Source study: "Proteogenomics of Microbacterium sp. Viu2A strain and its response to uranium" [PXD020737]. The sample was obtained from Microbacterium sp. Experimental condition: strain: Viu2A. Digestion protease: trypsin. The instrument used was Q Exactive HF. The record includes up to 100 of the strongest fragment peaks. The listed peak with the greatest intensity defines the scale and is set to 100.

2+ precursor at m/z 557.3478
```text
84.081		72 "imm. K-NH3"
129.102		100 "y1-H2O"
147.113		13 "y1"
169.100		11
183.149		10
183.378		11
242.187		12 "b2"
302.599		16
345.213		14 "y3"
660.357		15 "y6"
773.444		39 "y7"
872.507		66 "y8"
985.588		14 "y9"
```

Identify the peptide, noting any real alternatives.
KLVIVESPTK [0.99]

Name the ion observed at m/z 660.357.
m/z 660.357 is assigned as y6, that is, the last 6 residues (VESPTK), charge 1+.